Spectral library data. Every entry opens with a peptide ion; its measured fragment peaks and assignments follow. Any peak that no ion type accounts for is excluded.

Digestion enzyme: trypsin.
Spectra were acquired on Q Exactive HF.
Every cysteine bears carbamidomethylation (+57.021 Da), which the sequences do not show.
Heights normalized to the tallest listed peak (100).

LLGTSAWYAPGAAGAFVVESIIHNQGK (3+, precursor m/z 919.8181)
    199.180  63 <a2>
    201.123  19 <int. SI>
    204.133  14 <y2>
    226.118  54 <int. APG>
    227.176  35 <b2>
    254.148  20 <int. LGT-H2O>
    258.122  8 <int. AW>
    272.161  16 <int. LGT>
    284.196  16 <b3>
    297.156  51 <int. APGA>
    317.146  13 <int. GTSA>
    322.152  15 <int. WY-CO>
    332.192  16 <y3>
    345.156  23 <int. SAW>
    350.146  15 <int. WY>
    354.176  27 <int. PGAAG>
    421.188  23 <int. AWY>
    425.213  44 <int. PGAAGA>
    446.235  50 <y4>
    525.306  9 <b6-H2O>
    566.272  8 <y5-NH3>
    583.294  87 <y5>
    696.377  58 <y6>
    729.387  14 <b7>
    809.454  20 <y7>
    889.461  17 <y18-NH3²⁺>
    896.495  42 <y8>
    897.976  100 <y18²⁺>
    933.495  27 <y19²⁺>
    945.468  14 <b9-H2O>
    963.486  17 <b9>
    1007.520  8 <y9-H2O>
    1008.505  14 <y9-NH3>
    1025.533  66 <y9>
    1107.564  15 <y10-NH3>
    1124.604  82 <y10>
    1223.670  46 <y11>
    1370.733  40 <y12>
    1498.795  31 <y14>
    1569.826  19 <y15>
Est. probability: 0.99

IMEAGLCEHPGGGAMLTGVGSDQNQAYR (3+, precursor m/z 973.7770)
    216.098  6 <int. DQ-CO>
    217.136  68 <a2>
    233.094  5 <int. ME-CO>
    244.092  12 <int. DQ>
    245.131  32 <b2>
    261.090  15 <int. ME>
    332.125  8 <int. MEA>
    338.180  10 <y2>
    374.175  17 <b3>
    409.218  11 <y3>
    427.139  5 <int. CEH>
    502.230  5 <b5>
    537.274  5 <y4>
    651.324  10 <y5>
    690.799  5 <b14²⁺>
    691.300  5 <b14²⁺+i>
    762.356  9 <y6-NH3>
    779.380  39 <y6>
    894.402  15 <y7>
    939.937  6 <y19²⁺>
    981.433  24 <y8>
    1020.449  6 <y9-H2O>
    1021.440  7 <y9-NH3>
    1038.457  100 <y9>
    1041.441  10 <b9>
    1137.515  17 <y10>
    1138.504  15 <b10>
    1194.547  45 <y11>
    1238.057  6 <y24²⁺>
    1238.562  10 <y24²⁺+i>
    1252.553  6 <b12>
    1273.580  5 <y25²⁺>
    1295.595  43 <y12>
    1329.598  5 <y26-NH3²⁺>
    1380.583  10 <b14>
    1408.679  12 <y13>
    1511.641  9 <b15>
    1782.819  5 <b18>
    1861.851  5 <y19-NH3>
    1878.894  25 <y19>
Est. probability: 0.99

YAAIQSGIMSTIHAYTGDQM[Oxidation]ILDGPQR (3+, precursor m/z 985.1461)
    207.112  27 <a2>
    216.098  11 <int. QS>
    235.107  68 <b2>
    242.149  10 <int. IQ>
    258.145  5 <int. SGI>
    306.144  68 <b3>
    329.182  5 <int. IQS>
    391.235  14 <a4>
    400.230  4 <y3>
    419.230  5 <b4>
    440.224  6 <y4-NH3>
    457.250  100 <y4>
    572.279  9 <y5>
    685.365  12 <y6>
    798.439  5 <y7>
    827.406  9 <y15-CH4SO²⁺>
    859.410  8 <y15²⁺>
    1009.534  11 <y9-CH4SO>
    1043.505  5 <y19-CH4SO²⁺>
    1073.548  7 <y9>
    1075.501  6 <y19²⁺>
    1172.078  5 <y22-CH4SO²⁺>
    1181.593  10 <y11-CH4SO>
    1204.065  6 <y22²⁺>
    1227.591  11 <y11-H2O>
    1245.584  7 <y11>
    1282.632  12 <y12-CH4SO>
    1346.628  7 <y12>
    1509.689  9 <y13>
    1580.731  14 <y14>
    1717.800  8 <y15>
Est. probability: 0.99

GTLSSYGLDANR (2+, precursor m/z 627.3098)
    131.081  14 <a2>
    136.076  100 <immonium Y>
    141.066  16 <b2-H2O>
    143.118  8 <int. GL-CO>
    158.092  8 <y1-NH3>
    159.077  30 <b2>
    171.112  8 <int. GL>
    173.128  20 <int. LS-CO>
    175.119  38 <y1>
    183.113  10 <int. LS-H2O>
    187.071  8 <int. DA>
    187.144  14 <int. TL-CO>
    197.127  8 <int. TL-H2O>
    201.123  28 <int. LS>
    215.139  10 <int. TL>
    254.149  42 <b3-H2O>
    272.132  10 <y2-NH3>
    289.162  13 <y2>
    341.183  10 <b4-H2O>
    359.189  8 <b4>
    360.198  65 <y3>
    458.200  8 <y4-NH3>
    475.227  32 <y4>
    588.312  19 <y5>
    590.280  18 <y11-NH3²⁺>
    645.330  92 <y6>
    808.394  57 <y7>
    895.426  59 <y8>
    982.457  74 <y9>
Est. probability: 0.99

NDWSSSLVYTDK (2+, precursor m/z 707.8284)
    129.102  25 <y1-H2O>
    130.087  11 <y1-NH3>
    136.076  32 <immonium Y>
    147.113  23 <y1>
    159.091  100 <immonium W>
    201.123  15 <int. SL>
    202.082  23 <a2>
    212.067  5 <b2-H2O>
    230.077  39 <b2>
    262.140  17 <y2>
    274.120  9 <int. WS>
    288.155  5 <int. SSL>
    363.187  25 <y3>
    375.187  8 <int. SSSL>
    399.133  5 <b3-NH3>
    416.156  18 <b3>
    508.238  7 <y4-H2O>
    526.251  43 <y4>
    625.320  17 <y5>
    738.405  6 <y6>
    825.433  9 <y7>
    912.468  18 <y8>
    999.498  28 <y9>
    1185.584  8 <y10>
Est. probability: 0.99